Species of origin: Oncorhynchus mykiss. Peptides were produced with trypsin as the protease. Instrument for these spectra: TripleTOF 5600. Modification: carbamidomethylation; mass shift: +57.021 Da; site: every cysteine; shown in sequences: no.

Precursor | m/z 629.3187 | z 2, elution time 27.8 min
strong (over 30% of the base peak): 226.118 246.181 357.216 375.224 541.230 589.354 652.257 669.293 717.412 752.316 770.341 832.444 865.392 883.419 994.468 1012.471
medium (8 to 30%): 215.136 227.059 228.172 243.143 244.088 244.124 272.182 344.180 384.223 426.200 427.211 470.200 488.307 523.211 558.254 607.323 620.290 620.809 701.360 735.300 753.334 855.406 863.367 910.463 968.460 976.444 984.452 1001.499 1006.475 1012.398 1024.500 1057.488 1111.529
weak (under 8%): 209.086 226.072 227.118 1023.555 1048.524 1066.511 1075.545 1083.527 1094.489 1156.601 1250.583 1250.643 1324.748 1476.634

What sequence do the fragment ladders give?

From precursor m/z 629.3187 and charge 2+, the neutral mass comes to 1256.623 Da.

y series, read from the C-terminus, starting from water plus a proton (19.018):
y2 246.181: +227.163 = possibly K + V
y3 375.224: +129.043 = E
y4 488.307: +113.083 = L/I
y5 589.354: +101.047 = T
y6 717.412: +128.058 = Q
y7 832.444: +115.032 = D
How far from the last y ion to MH+? 425.19 = a gap (residues unknown)

Starting from a proton (1.007), the b series reads from the N-terminus:
b ion 426.200: +425.193 = a gap (residues unknown)
b ion 541.230: +115.030 = D
b ion 669.293: +128.063 = Q
b ion 770.341: +101.048 = T
b ion 883.419: +113.078 = L/I
b ion 1012.471: +129.052 = E
b ion 1111.529: +99.058 = V
Last b ion to MH+ minus water: 128.09 = K

So far the sequence reads <gap 425.193>DQTLEVK, with masses in place of the unread parts. Each L may be isoleucine.

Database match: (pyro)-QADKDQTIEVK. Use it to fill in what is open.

425.193 = (pyro)-QADK (calculated 425.191)
Total: 1256.625 Da calculated, 1256.623 Da from the precursor.

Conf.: high
Assignments: 832.444 [y7]; 246.181 [y2]; 1012.471 [b9]; 541.230 [b5]; 770.341 [b7]; 752.316 [b7-H2O]; 357.216 [y3-H2O]; 589.354 [y5]; 375.224 [y3]; 883.419 [b8]; 865.392 [b8-H2O]; 669.293 [b6]; 717.412 [y6]; 652.257 [b6-NH3]; 1111.529 [b10]; 523.211 [b5-H2O]; 488.307 [y4]; 620.809 [p-NH3 2+]; 344.180 [int TIE]; 426.200 [b4]; 228.172 [y2-H2O]; 1075.545 [y9]; 1094.489 [b10-NH3]